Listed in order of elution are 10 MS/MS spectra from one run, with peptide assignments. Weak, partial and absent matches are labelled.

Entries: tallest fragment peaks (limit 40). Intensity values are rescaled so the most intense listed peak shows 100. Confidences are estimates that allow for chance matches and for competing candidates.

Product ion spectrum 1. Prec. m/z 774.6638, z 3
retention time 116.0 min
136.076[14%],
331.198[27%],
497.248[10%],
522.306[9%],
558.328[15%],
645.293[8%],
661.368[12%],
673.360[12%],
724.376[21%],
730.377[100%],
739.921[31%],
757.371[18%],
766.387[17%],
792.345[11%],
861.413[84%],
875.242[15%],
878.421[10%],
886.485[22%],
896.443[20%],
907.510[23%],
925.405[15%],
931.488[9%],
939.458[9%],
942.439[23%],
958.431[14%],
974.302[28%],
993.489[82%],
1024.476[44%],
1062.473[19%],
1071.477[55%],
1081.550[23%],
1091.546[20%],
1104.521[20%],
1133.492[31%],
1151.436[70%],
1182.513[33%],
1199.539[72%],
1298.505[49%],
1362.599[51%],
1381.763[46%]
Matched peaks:
136.076: immonium Y
331.198: y3
558.328: y5
645.293: b5-H2O
673.360: y6
730.377: y7
792.345: b6
861.413: y8
1024.476: y9
1151.436: b9
1298.505: b10
Peptide matches: {"FKEEEEEDDFYMGDLNPSK": "strong, 90%"}
Modified residues: none
Theoretical neutral mass: 2320.9682 Da
Precursor mass error: +0.6 ppm
Share of listed intensity explained: 36%

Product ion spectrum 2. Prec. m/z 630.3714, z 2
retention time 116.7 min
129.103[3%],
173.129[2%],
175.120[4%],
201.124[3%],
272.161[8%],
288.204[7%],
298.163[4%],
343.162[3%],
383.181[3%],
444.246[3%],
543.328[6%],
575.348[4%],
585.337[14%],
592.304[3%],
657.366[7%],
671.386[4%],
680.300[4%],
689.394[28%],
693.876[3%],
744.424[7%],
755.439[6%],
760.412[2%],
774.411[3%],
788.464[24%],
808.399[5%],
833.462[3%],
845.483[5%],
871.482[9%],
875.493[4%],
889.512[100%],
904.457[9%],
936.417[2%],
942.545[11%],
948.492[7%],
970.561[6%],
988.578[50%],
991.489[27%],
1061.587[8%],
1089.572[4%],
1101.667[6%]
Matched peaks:
173.129: internal VT-CO
175.120: y1
201.124: internal VT
272.161: b3
575.348: y5
671.386: y6-H2O
689.394: y6
788.464: y7
889.512: y8
970.561: y9-H2O
988.578: y9
1101.667: y10
Peptide matches: {"SALVTVNTVLSR": "very strong, 99%"}
Modified residues: none
Theoretical neutral mass: 1258.7245 Da
Precursor mass error: +3.0 ppm
Share of listed intensity explained: 58%

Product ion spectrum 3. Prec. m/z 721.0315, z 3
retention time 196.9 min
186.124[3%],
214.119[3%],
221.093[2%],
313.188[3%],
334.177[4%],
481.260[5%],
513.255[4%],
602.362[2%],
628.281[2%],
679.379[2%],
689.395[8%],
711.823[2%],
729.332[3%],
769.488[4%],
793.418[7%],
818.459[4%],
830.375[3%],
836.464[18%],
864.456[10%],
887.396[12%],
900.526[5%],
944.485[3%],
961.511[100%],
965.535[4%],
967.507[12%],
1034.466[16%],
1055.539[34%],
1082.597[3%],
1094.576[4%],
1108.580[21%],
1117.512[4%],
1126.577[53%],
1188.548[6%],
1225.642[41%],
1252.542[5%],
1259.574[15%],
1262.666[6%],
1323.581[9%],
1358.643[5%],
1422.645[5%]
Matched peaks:
513.255: y4
628.281: y5
711.823: y13(2+)
729.332: y6
830.375: y7
887.396: y8
1034.466: y9
1188.548: y11-CH4SO
1252.542: y11
1259.574: y12-CH4SO
1323.581: y12
1358.643: y13-CH4SO
1422.645: y13
Peptide matches: {"VALLDQVVAAM(+15.99)FGTTDNHSR": "strong, 90%"}
Modified residues: oxidation on M11
Theoretical neutral mass: 2160.0634 Da
Precursor mass error: +4.3 ppm
Share of listed intensity explained: 19%
Likely interfering peptide: KLVVLSEMPAEFSVDELKK (3+, m/z 721.40): b7 769.488, y7 818.459, b8 900.526, y8 965.535, y9 1094.576, y11 1262.666

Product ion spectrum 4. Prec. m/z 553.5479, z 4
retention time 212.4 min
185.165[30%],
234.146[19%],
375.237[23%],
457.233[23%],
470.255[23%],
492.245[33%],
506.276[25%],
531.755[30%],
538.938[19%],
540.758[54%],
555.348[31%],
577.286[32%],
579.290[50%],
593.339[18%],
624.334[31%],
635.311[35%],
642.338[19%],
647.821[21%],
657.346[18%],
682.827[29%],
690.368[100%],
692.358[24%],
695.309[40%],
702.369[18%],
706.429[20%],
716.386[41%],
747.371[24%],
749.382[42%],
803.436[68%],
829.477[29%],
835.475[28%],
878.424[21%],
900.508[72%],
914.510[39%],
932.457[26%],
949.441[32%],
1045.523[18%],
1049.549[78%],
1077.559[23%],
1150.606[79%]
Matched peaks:
234.146: y2
457.233: b8-NH3(2+)
577.286: y5
579.290: b10-NH3(2+)
647.821: b11-NH3(2+)
690.368: y6
702.369: b6
900.508: y8
1077.559: b9
Peptide matches: {"KAFAFHLDFPHPIIVEDSK": "strong, 90%"}
Modified residues: none
Theoretical neutral mass: 2210.1524 Da
Precursor mass error: +4.5 ppm
Share of listed intensity explained: 26%

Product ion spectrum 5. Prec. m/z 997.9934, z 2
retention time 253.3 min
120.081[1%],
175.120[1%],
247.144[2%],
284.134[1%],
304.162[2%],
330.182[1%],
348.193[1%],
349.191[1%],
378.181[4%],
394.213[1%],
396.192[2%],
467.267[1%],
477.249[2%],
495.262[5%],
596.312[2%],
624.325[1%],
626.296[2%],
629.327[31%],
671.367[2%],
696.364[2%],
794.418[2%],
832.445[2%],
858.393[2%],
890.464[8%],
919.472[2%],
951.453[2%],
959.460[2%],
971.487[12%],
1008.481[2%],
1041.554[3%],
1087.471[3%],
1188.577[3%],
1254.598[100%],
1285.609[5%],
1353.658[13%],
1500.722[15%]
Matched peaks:
120.081: immonium F
175.120: y1
247.144: internal FV
304.162: y2
330.182: internal TFV-H2O
348.193: internal TFV
378.181: b3-H2O
394.213: internal FVF
396.192: b3
467.267: a4
477.249: b4-H2O
495.262: b4
624.325: b5-H2O
629.327: y5
858.393: y7
971.487: y8
1254.598: y11
1353.658: y12
1500.722: y13
Peptide matches: {"FTFVFVPADINDPVEER": "strong, 90%"}
Modified residues: none
Theoretical neutral mass: 1993.9785 Da
Precursor mass error: -3.2 ppm
Share of listed intensity explained: 82%

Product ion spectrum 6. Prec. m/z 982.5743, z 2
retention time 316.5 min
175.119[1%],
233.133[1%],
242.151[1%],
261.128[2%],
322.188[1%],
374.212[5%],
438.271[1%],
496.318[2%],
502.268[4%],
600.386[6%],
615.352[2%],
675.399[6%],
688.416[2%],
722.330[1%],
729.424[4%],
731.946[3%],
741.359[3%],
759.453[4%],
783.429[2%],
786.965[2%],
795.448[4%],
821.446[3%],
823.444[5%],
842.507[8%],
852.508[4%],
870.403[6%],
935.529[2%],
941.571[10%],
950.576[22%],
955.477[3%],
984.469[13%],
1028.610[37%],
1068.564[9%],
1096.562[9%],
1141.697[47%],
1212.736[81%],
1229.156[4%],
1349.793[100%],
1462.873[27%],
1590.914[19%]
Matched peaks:
175.119: y1
233.133: a2
242.151: internal IQ
261.128: b2
322.188: internal LHA
374.212: b3
438.271: b4-CH4SO
502.268: b4
600.386: y5
615.352: b5
675.399: y12(2+)
688.416: b6-CH4SO
729.424: y6
731.946: y13(2+)
759.453: b7-CH4SO
786.965: y14-H2O(2+)
823.444: b7
842.507: y7
852.508: y15(2+)
941.571: y8
950.576: precursor-CH4SO(2+)
1028.610: y9
1141.697: y10
1212.736: y11
1349.793: y12
1462.873: y13
1590.914: y14
Peptide matches: {"M(+15.99)LIQLHALSVLEALQLR": "very strong, 99%"}
Modified residues: oxidation on M1
Theoretical neutral mass: 1963.1289 Da
Precursor mass error: +2.6 ppm
Share of listed intensity explained: 87%

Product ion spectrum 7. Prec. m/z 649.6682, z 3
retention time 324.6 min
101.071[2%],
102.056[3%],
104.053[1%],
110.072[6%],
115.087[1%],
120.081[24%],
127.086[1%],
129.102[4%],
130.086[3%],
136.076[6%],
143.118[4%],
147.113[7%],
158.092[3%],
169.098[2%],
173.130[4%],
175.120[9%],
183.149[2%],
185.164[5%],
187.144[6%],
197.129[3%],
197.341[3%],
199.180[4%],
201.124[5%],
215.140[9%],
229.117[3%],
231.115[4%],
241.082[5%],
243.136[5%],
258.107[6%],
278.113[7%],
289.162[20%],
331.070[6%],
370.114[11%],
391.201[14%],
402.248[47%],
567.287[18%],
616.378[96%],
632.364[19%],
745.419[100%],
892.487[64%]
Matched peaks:
101.071: immonium Q
102.056: a1
120.081: immonium F
158.092: y1-NH3
175.120: y1
215.140: a2
243.136: b2
258.107: internal QE
289.162: y3
402.248: y4
567.287: y10-NH3(2+)
616.378: y6
745.419: y7
892.487: y8
Peptide matches: {"ELAQQVQEEFETLLGGR": "strong, 90%"}
Modified residues: none
Theoretical neutral mass: 1945.9745 Da
Precursor mass error: +4.2 ppm
Share of listed intensity explained: 75%

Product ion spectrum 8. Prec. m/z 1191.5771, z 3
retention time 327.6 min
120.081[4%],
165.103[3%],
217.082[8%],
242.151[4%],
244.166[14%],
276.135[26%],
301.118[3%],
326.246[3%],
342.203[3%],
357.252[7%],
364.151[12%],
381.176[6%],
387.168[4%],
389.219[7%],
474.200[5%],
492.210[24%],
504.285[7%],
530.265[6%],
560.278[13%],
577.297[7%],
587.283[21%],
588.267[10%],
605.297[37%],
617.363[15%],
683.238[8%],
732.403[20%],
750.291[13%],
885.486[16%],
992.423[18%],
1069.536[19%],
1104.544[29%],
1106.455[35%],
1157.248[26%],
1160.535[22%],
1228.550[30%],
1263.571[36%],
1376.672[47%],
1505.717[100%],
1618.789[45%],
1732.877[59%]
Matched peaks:
120.081: immonium F
217.082: b2
242.151: internal QL
244.166: y2
276.135: internal FQ
342.203: internal LID
357.252: y3
364.151: b3
389.219: internal FQL
474.200: b4-H2O
492.210: b4
504.285: y4
530.265: y9-NH3(2+)
577.297: a5
587.283: b5-H2O
588.267: b5-NH3
605.297: b5
617.363: y5
732.403: y6
1263.571: b11
1376.672: y12
1505.717: y13
1618.789: y14
Peptide matches: {"SEFQLIDLSDDGFC(+57.02)TLLLENGETKDDLM(+15.99)LPK": "strong, 90%"}
Modified residues: carbamidomethylation on C14 and oxidation on M28
Theoretical neutral mass: 3571.6950 Da
Precursor mass error: +4.1 ppm
Share of listed intensity explained: 60%

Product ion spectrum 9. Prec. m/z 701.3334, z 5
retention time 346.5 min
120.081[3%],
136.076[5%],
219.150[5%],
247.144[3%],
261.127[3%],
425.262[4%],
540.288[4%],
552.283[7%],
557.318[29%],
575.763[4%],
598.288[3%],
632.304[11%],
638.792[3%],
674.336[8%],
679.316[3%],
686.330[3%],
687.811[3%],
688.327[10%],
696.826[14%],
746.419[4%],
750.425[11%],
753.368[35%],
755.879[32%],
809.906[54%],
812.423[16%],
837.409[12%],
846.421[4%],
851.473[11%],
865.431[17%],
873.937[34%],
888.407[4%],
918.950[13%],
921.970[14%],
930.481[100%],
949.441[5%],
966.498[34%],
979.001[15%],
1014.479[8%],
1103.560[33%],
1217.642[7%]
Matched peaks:
120.081: immonium F
136.076: immonium Y
261.127: b2
425.262: y3
540.288: y4
552.283: y9(2+)
638.792: b11(2+)
679.316: b12-H2O(2+)
688.327: b12(2+)
750.425: y6
755.879: y12(2+)
837.409: y13(2+)
851.473: y7
918.950: y14(2+)
966.498: y8
1103.560: y9
Peptide matches: {"M(+15.99)LTPM(+15.99)EVAHSFVYQYYYMLHDTPLDLHR": "strong, 90%"}
Modified residues: oxidation on M1 and oxidation on M5
Theoretical neutral mass: 3501.6196 Da
Precursor mass error: +3.1 ppm
Share of listed intensity explained: 32%

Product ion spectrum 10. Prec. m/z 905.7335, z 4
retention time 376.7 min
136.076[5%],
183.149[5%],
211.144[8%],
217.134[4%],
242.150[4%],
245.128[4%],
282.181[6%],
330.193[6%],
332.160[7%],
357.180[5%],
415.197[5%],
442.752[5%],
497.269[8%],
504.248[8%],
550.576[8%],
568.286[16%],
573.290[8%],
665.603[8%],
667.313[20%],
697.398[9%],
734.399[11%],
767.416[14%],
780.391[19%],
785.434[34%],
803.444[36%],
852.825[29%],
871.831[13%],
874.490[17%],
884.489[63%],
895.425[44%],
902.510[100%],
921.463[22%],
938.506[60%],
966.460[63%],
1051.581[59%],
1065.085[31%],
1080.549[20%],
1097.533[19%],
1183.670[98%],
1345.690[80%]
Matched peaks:
136.076: immonium Y
183.149: internal PL-CO
211.144: internal PL
217.134: internal PF-CO
242.150: internal LQ
245.128: internal PF
282.181: internal PLA
330.193: b3-H2O
332.160: internal PFS
442.752: b9-H2O(2+)
497.269: internal PSALQ
785.434: b8-H2O
803.444: b8
884.489: b9-H2O
902.510: b9
921.463: y9-NH3
938.506: y9
1051.581: y10
1065.085: b21-H2O(2+)
1183.670: b12
1345.690: y12
Peptide matches: {"HPLPLASSVPLAPFSTYPSALQYMLNGAVEHLAK": "weak, 60%"}

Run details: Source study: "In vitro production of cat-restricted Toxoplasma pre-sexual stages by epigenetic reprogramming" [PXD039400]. Species listed for the study: Homo sapiens and Toxoplasma gondii RH. The sample: strain: RH AP2XII-1 mAID / AP2XI-2 mAID; material: infected human foreskin fibroblast cells; genotype: AP2XII-1 and AP2XI-2 conditional double knockdown (auxin-inducible degron); treatment: indole-3-acetic acid (AP2 depletion); time: 48 h; medium: DMEM with 10% fetal bovine serum. The sample was digested using trypsin. Instrument | Q Exactive HF.